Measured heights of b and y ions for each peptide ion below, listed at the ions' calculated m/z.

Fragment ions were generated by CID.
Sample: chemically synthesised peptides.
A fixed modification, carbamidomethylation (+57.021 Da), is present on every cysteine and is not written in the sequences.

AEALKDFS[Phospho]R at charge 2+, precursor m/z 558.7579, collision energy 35
175.119:7 = y1;
201.087:13 = b2;
257.155:11 = b5^2+;
272.124:31 = b3;
314.669:6 = b6^2+;
342.117:8 = y2;
385.208:20 = b4;
388.203:17 = b7^2+;
423.199:3 = y6^2+;
458.718:59 = y7^2+;
471.702:8 = b8^2+;
489.186:42 = y3;
513.303:29 = b5;
523.239:13 = y8^2+;
604.213:34 = y4;
628.330:100 = b6;
732.308:14 = y5;
775.398:14 = b7;
845.392:8 = y6;
916.429:18 = y7;
942.397:2 = b8

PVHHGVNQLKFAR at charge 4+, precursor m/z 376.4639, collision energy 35
175.119:3 = y1;
197.128:6 = b2;
236.127:10 = b4^2+;
246.156:4 = y2;
261.163:3 = y4^2+;
264.638:9 = b5^2+;
314.172:3 = b6^2+;
317.705:2 = y5^2+;
334.187:17 = b3;
390.556:85 = y10^3+;
393.224:31 = y3;
419.900:1 = b11^3+;
435.222:24 = b8^2+;
436.242:100 = y11^3+;
438.756:10 = y7^2+;
443.579:2 = b12^3+;
469.265:63 = y12^3+;
471.246:3 = b4;
488.290:7 = y8^2+;
491.764:7 = b9^2+;
516.801:80 = y9^2+;
521.319:16 = y4;
528.268:1 = b5;
585.331:25 = y10^2+;
627.336:1 = b6;
634.404:3 = y5;
869.438:1 = b8

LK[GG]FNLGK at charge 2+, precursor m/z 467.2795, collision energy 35
147.113:3 = y1;
204.134:10 = y2;
317.218:6 = y3;
356.229:20 = b2;
394.227:1 = b6^2+;
410.737:26 = y6^2+;
431.261:10 = y4;
503.298:6 = b3;
578.330:100 = y5;
617.341:4 = b4;
730.425:12 = b5;
787.446:9 = b6;
820.468:9 = y6

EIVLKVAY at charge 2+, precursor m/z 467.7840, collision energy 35
182.081:57 = y1;
243.134:10 = b2;
253.118:18 = y2;
297.186:1 = y5^2+;
342.202:4 = b3;
346.721:47 = y6^2+;
352.187:14 = y3;
377.247:1 = b7^2+;
455.286:1 = b4;
480.282:100 = y4;
593.366:54 = y5;
682.450:1 = b6;
692.434:35 = y6;
753.487:9 = b7

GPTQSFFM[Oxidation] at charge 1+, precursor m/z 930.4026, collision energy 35
313.122:15 = y2;
384.188:19 = b4;
460.190:9 = y3;
471.220:16 = b5;
547.222:29 = y4;
618.288:61 = b6;
675.281:26 = y5;
765.357:100 = b7;
776.328:17 = y6;
873.381:9 = y7

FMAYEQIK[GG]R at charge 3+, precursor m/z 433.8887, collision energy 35
175.119:3 = y1;
265.674:2 = y3^2+;
279.116:12 = b2;
329.703:2 = y4^2+;
350.153:3 = b3;
394.225:3 = y5^2+;
417.257:14 = y2;
475.756:9 = y6^2+;
511.275:100 = y7^2+;
513.217:2 = b4;
530.341:8 = y3;
576.795:15 = y8^2+;
642.259:2 = b5;
658.399:3 = y4;
770.318:4 = b6;
787.442:2 = y5

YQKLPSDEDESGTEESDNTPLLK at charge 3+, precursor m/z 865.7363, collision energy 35
260.197:4 = y2;
286.194:2 = y5^2+;
292.129:15 = b2;
315.684:1 = b5^2+;
343.216:2 = y6^2+;
359.200:2 = b6^2+;
373.281:4 = y3;
400.729:2 = y7^2+;
416.714:3 = b7^2+;
420.224:14 = b3;
444.245:3 = y8^2+;
470.334:77 = y4;
481.235:3 = b8^2+;
508.767:3 = y9^2+;
533.308:62 = b4;
538.748:4 = b9^2+;
571.381:20 = y5;
573.288:4 = y10^2+;
603.270:10 = b10^2+;
623.812:6 = y11^2+;
630.361:5 = b5;
646.786:9 = b11^2+;
652.322:11 = y12^2+;
675.296:8 = b12^2+;
685.424:30 = y6;
695.838:14 = y13^2+;
717.393:19 = b6;
725.820:14 = b13^2+;
760.360:18 = y14^2+;
790.342:73 = b14^2+;
800.451:44 = y7;
817.873:9 = y15^2+;
832.420:20 = b7;
854.863:60 = b15^2+;
882.395:2 = y16^2+;
887.483:85 = y8;
898.379:16 = b16^2+;
939.908:6 = y17^2+;
955.892:26 = b17^2+;
961.463:14 = b8;
983.424:6 = y18^2+;
1012.914:13 = b18^2+;
1016.526:79 = y9;
1031.950:100 = y19^2+;
1063.438:64 = b19^2+;
1076.490:16 = b9;
1088.492:23 = y20^2+;
1111.964:4 = b20^2+;
1145.568:46 = y10;
1152.540:46 = y21^2+;
1168.506:20 = b21^2+;
1205.532:22 = b10;
1216.569:27 = y22^2+;
1225.048:47 = b22^2+;
1246.616:16 = y11;
1292.564:15 = b11;
1303.638:17 = y12;
1349.586:8 = b12;
1390.670:11 = y13;
1450.633:6 = b13;
1519.712:2 = y14;
1579.676:2 = b14

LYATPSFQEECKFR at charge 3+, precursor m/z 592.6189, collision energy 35
277.155:11 = b2;
348.192:2 = b3;
449.239:3 = b4;
664.309:23 = y10^2+;
714.832:14 = y11^2+;
750.351:100 = y12^2+;
831.883:8 = y13^2+

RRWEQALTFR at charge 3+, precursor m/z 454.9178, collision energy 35
157.108:10 = b2^2+;
175.119:41 = y1;
212.121:3 = y3^2+;
250.148:10 = b3^2+;
268.663:8 = y4^2+;
304.182:5 = y5^2+;
313.210:13 = b2;
314.669:73 = b4^2+;
322.187:16 = y2;
368.211:8 = y6^2+;
378.699:19 = b5^2+;
414.217:22 = b6^2+;
423.235:100 = y3;
432.732:36 = y7^2+;
470.759:11 = b7^2+;
499.289:63 = b3;
521.283:67 = b8^2+;
525.772:6 = y8^2+;
536.319:63 = y4;
594.817:71 = b9^2+;
603.823:59 = y9^2+;
607.356:54 = y5;
628.331:8 = b4;
735.415:25 = y6;
864.457:5 = y7;
1050.537:5 = y8

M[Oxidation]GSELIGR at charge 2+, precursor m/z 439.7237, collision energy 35
175.119:4 = y1;
205.064:55 = b2;
232.140:100 = y2;
292.096:14 = b3;
337.695:1 = y6^2+;
345.224:57 = y3;
421.139:28 = b4;
458.309:43 = y4;
534.223:23 = b5;
587.351:61 = y5;
647.307:29 = b6;
674.383:38 = y6;
704.328:3 = b7;
731.405:18 = y7

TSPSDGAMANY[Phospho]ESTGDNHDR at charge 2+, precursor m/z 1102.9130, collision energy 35
373.172:3 = b4;
427.205:7 = y3;
541.248:26 = y4;
545.220:2 = b6;
616.257:2 = b7;
656.275:7 = y5;
694.249:2 = y11^2+;
713.296:18 = y6;
729.768:6 = y12^2+;
747.298:4 = b8;
795.288:1 = y13^2+;
814.344:11 = y7;
818.335:5 = b9;
859.317:57 = y15^2+;
901.376:27 = y8;
916.831:9 = y16^2+;
932.378:6 = b10;
958.344:4 = b18^2+;
960.347:11 = y17^2+;
1008.873:100 = y18^2+;
1030.418:21 = y9;
1052.389:3 = y19^2+;
1175.407:3 = b11;
1273.448:17 = y10;
1304.450:12 = b12;
1387.491:20 = y11;
1391.482:4 = b13;
1458.528:27 = y12;
1492.530:1 = b14;
1549.551:1 = b15;
1589.569:20 = y13;
1660.606:3 = y14;
1664.578:5 = b16;
1717.627:14 = y15;
1778.621:2 = b17;
1919.686:2 = y17

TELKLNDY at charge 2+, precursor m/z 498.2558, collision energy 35
182.081:12 = y1;
231.098:47 = b2;
297.108:10 = y2;
344.182:7 = b3;
407.719:15 = b7^2+;
411.151:3 = y3;
447.732:1 = y7^2+;
472.277:3 = b4;
524.235:3 = y4;
585.361:4 = b5;
652.330:17 = y5;
699.404:10 = b6;
765.414:100 = y6;
814.430:25 = b7;
894.457:2 = y7

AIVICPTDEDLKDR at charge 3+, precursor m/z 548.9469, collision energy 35
185.128:6 = b2;
284.197:7 = b3;
397.281:3 = b4;
624.780:22 = y10^2+;
681.322:31 = y11^2+;
730.856:100 = y12^2+